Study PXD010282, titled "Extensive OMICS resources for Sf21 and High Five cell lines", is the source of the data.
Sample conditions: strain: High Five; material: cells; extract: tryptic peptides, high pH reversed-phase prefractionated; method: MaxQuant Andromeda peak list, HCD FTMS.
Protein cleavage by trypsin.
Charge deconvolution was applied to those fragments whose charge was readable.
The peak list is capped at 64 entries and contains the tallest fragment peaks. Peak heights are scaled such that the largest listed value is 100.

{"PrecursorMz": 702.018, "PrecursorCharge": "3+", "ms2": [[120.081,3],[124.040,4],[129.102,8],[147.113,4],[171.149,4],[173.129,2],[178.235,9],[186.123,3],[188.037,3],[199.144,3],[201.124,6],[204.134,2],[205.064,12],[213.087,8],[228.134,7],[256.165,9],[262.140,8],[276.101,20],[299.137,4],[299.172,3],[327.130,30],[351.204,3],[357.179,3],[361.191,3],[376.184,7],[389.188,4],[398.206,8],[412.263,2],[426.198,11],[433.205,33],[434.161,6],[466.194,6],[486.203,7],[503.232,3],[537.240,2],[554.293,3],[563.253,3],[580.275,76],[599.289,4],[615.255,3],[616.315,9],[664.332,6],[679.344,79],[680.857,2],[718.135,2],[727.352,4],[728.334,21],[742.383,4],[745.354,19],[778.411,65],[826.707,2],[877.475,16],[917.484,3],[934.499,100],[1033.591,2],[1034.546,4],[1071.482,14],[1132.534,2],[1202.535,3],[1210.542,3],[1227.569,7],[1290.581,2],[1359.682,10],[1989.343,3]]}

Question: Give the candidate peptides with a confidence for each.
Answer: GM[Oxidation]ALNLEPDNVGVVVFGNDK
Confidence: firm
Could also be: none found

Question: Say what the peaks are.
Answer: {"934.499": "y9", "679.344": "y6", "580.275": "y5", "778.411": "y7", "433.205": "y4", "327.130": "int PDN", "728.334": "b7-NH3", "276.101": "b3", "745.354": "b7", "877.475": "y8", "1071.482": "b10", "205.064": "b2", "426.198": "int PDNV", "1359.682": "y13", "616.315": "b6", "256.165": "int VGV", "213.087": "int PD", "129.102": "y1-H2O", "262.140": "y2", "376.184": "y3", "228.134": "int LN", "486.203": "b5-NH3", "1227.569": "b12", "599.289": "b6-NH3", "171.149": "int VV-CO", "727.352": "b7-H2O", "389.188": "b4", "147.113": "y1", "199.144": "int VV", "563.253": "y5-NH3", "503.232": "b5", "120.081": "F immonium", "361.191": "a4", "917.484": "y9-NH3", "299.172": "int ALN", "1210.542": "b12-NH3", "357.179": "int NLE"}

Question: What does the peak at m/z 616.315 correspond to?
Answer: The peak at m/z 616.315 belongs to b6, i.e. the first 6 residues (GMALNL), charge 1+.